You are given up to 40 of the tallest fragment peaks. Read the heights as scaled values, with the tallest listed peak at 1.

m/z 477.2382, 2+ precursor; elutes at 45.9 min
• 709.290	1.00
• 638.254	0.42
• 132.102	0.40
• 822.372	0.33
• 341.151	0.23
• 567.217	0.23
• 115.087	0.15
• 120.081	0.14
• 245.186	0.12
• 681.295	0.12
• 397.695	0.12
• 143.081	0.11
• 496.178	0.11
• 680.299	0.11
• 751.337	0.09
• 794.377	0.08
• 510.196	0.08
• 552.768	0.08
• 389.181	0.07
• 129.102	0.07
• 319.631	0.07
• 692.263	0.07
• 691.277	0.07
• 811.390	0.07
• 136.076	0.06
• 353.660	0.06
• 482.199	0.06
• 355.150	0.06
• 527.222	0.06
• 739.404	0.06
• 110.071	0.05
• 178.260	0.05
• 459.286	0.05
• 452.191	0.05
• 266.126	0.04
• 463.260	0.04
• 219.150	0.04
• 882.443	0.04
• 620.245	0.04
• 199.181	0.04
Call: AADDHQALI, very high, 99%
Molecular formula: C40H64N12O15; Monoisotopic mass: 952.4614 Da; Error: +0.5 ppm; Bond coverage: 6 of 8; Neutral mass: 952.462 Da
Assigned peaks:
• 709.290	1.00 "b7"
• 638.254	0.42 "b6"
• 132.102	0.40 "y1"
• 822.372	0.33 "b8"
• 341.151	0.23 "unknown"
• 567.217	0.23 "unknown"
• 115.087	0.15 "a2"
• 120.081	0.14 "unknown"
• 245.186	0.12 "y2"
• 681.295	0.12 "a7"
• 397.695	0.12 "unknown"
• 143.081	0.11 "b2"
• 496.178	0.11 "DDHQ internal"
• 680.299	0.11 "unknown"
• 751.337	0.09 "unknown"
• 794.377	0.08 "y7-NH3"
• 510.196	0.08 "b5"
• 552.768	0.08 "unknown"
• 389.181	0.07 "unknown"
• 129.102	0.07 "unknown"
• 319.631	0.07 "b6^2+"
• 692.263	0.07 "b7-NH3"
• 691.277	0.07 "b7-H2O"
• 811.390	0.07 "y7"
• 136.076	0.06 "unknown"
• 353.660	0.06 "unknown"
• 482.199	0.06 "a5"
• 355.150	0.06 "b7^2+"
• 527.222	0.06 "unknown"
• 739.404	0.06 "unknown"
• 110.071	0.05 "imm H"
• 178.260	0.05 "unknown"
• 459.286	0.05 "unknown"
• 452.191	0.05 "DHQA internal"
• 266.126	0.04 "HQ internal"
• 463.260	0.04 "unknown"
• 219.150	0.04 "unknown"
• 882.443	0.04 "y8"
• 620.245	0.04 "b6-H2O"
• 199.181	0.04 "unknown"

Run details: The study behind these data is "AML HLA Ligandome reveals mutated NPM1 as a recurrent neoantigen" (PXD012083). Sampled organism(s): Homo sapiens. Sample conditions: clinical group: acute myeloid leukemia; extract: HLA-bound peptides (immunoprecipitation). These are peptides measured without any protease digest. Fragmentation was done with HCD.